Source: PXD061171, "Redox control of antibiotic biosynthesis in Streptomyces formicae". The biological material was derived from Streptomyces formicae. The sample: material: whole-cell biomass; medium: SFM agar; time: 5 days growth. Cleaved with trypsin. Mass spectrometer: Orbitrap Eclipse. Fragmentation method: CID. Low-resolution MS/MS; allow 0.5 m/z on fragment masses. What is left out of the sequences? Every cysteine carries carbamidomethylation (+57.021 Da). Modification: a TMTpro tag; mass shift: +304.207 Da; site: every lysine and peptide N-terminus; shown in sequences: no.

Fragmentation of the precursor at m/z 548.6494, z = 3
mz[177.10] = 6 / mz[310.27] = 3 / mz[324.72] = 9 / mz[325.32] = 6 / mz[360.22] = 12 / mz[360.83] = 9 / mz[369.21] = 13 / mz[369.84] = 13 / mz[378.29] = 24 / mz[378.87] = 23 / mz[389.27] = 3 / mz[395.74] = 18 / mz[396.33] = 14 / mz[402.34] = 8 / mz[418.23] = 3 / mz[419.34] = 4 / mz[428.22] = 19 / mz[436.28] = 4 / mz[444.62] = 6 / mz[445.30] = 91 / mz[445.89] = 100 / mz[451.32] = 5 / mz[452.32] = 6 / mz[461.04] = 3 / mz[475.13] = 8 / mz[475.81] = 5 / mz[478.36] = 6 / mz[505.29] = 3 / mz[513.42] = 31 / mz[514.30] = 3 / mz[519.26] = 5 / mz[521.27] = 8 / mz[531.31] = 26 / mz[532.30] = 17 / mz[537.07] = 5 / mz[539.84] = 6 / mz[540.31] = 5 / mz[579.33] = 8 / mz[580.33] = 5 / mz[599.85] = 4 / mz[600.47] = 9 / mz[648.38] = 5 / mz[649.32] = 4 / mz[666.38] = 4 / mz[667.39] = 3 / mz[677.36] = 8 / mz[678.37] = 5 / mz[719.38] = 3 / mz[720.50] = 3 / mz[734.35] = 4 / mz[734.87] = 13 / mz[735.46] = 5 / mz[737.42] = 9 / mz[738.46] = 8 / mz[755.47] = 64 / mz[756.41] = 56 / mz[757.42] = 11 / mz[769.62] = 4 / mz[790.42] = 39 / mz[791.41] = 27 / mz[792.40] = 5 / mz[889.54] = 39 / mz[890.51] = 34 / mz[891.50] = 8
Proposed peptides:
  WDALVPVLPATSA: fairly high
Modifications: only the fixed ones
Theoretical neutral mass: 1642.9255 Da
Error: +0.5 ppm
Intensity explained: 34%
Cleavages seen: 4 of 12
Peak annotations: [(177.10, "y2"), (395.74, "b4^2"), (428.22, "y5-18"), (445.30, "b5^2"), (677.36, "b3"), (678.37, "b3 isotope"), (734.87, "b11^2"), (737.42, "y8-18"), (755.47, "y8"), (790.42, "b4"), (889.54, "b5")]